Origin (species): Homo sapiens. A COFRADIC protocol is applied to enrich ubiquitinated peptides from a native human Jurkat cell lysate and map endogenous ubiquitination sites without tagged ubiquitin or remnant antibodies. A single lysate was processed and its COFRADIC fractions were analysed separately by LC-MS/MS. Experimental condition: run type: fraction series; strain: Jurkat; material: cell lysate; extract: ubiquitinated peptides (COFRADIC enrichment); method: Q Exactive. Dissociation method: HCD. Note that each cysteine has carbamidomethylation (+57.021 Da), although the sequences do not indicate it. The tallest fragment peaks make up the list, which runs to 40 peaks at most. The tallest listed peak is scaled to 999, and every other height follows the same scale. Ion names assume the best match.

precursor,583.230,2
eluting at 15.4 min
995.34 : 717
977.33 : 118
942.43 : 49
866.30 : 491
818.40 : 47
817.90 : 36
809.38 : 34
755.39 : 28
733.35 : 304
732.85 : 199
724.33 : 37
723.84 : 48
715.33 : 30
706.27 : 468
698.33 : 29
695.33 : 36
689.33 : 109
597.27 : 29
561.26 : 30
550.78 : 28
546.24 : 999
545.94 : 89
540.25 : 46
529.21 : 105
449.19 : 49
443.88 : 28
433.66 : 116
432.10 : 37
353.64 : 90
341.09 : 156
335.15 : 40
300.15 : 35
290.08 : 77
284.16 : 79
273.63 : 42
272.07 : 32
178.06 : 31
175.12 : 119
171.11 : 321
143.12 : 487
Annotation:
- 175.12: y_1 +R
- 335.15: y_2 +C
- 449.19: y_3 +N
- 546.24: y_4 +P
- 273.63: y_4 2+
- 706.27: y_5 +C
- 353.64: y_5 2+
- 866.30: y_6 +C
- 433.66: y_6 2+
- 995.34: y_7 +E
- 171.11: b_2 +AV
- 300.15: b_3 +E
- 529.21: y_4-NH3
- 977.33: y_7-H2O
- 143.12: a_2
- 272.07: int EC-H2O
- 290.08: int EC
Possible sequences:
* AVECCPNCR (0.99)
PTMs: only the fixed ones
Formula: C43H72N16O16S3
Monoisotopic mass: 1164.4474 Da
Cleavages seen: 7 of 8
Protein match: DnaJ homolog subfamily A member 1 (DNAJA1, P31689)
Organism: Homo sapiens
Residues the ladder does not order: A1-V2